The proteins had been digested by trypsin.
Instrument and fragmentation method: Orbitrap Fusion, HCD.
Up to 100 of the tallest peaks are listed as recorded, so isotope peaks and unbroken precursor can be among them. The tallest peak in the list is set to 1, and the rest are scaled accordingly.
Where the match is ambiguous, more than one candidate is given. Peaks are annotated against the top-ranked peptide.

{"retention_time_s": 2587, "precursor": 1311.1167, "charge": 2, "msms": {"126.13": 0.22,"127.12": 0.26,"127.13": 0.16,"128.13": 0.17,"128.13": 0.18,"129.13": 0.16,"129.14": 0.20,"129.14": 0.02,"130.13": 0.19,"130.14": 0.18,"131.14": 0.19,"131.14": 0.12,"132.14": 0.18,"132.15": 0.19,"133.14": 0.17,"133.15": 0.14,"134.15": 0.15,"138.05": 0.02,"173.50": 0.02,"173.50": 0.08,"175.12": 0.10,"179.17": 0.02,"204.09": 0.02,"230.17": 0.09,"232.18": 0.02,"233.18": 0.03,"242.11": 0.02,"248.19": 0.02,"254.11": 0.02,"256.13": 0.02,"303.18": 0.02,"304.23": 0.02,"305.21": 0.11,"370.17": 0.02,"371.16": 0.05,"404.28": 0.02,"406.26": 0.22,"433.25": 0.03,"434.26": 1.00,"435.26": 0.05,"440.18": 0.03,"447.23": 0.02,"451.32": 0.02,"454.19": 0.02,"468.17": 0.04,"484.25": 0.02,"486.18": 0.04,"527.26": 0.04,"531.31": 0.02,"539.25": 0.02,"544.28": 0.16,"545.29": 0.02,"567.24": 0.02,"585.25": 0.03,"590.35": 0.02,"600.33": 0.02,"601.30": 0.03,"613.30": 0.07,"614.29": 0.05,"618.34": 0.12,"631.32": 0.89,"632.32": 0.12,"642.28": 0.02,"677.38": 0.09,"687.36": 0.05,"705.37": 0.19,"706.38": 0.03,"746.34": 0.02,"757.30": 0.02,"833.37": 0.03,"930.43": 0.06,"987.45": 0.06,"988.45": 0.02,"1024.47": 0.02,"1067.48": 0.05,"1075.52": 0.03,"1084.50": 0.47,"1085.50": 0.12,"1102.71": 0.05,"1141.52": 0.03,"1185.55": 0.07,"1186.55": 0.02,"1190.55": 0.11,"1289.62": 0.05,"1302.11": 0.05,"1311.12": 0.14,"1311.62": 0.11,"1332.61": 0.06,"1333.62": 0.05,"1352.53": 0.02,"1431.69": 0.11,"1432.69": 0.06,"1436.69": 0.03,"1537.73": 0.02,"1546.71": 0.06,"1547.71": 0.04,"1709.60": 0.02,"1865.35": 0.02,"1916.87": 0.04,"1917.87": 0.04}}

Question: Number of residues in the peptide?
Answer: It has 23 residues.

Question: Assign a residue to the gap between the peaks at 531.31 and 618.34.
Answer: Peak-to-peak difference 87.03; matches serine (S), residue mass 87.03.

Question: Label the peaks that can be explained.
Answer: y1 +R (175.12), y2 +Q (303.18), y4 +GS (447.23), y5 +P (544.28), y6 +S (631.32), y7 +D (746.34), y8 +S (833.37), y9 +P (930.43), y10 +G (987.45), y11 +P (1084.50), y12 +T (1185.55), y13 +F (1332.61), y14 +V (1431.69), y15 +D (1546.71), y19 (1916.87), b1 +(tmtpro)-E (434.26), b2 +P (531.31), b3 +S (618.34), b4 +S (705.37), b8 (1075.52), b9 +D (1190.55), b10 +V (1289.62), b11 +F (1436.69), b12 +T (1537.73), y5-17 (527.26), y6-18 (613.30), y6-17 (614.29), y11-17 (1067.48), b3-18 (600.33), b4-18 (687.36), a1 (406.26), a3 (590.35), a4 (677.38), parent-18^2 (1302.11), parent^2 (1311.12), internal-SPG (242.11), internal-PGT (256.13), internal-PGSQ (370.17), internal-PGTD (371.16), internal-PGPSD (454.19), internal-PGTDD (486.18), internal-PGTDDV (585.25), intact tag (305.21), reporter (126.13), reporter (127.12), reporter (127.13), reporter (128.13), reporter (128.13), reporter (129.13), reporter (129.14), reporter (129.14), reporter (130.13), reporter (130.14), reporter (131.14), reporter (131.14), reporter (132.14), reporter (132.15), reporter (133.14), reporter (133.15), reporter (134.15), b1 iso1 (435.26), y5 iso1 (545.29), y6 iso1 (632.32), b4 iso1 (706.38), y10 iso1 (988.45), y11 iso1 (1085.50), y12 iso1 (1186.55), parent^2 iso1 (1311.62), y13 iso1 (1333.62), y14 iso1 (1432.69), y15 iso1 (1547.71), y19 iso1 (1917.87)

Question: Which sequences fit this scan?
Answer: (tmtpro)-EPSSPGTDDVFTPGPSDSPGSQR
Certainty: 0.99

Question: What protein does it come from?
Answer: Sodium/hydrogen exchanger 1 (Slc9a1, P26431), residues 773 to 795.

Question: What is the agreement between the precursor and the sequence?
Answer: Calculated m/z 1311.1180 implies an error of -1.0 ppm.

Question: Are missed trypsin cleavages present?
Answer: None were missed.

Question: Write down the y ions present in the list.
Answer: y1, y2, y4, y5, y6, y7, y8, y9, y10, y11, y12, y13, y14, y15 and y19.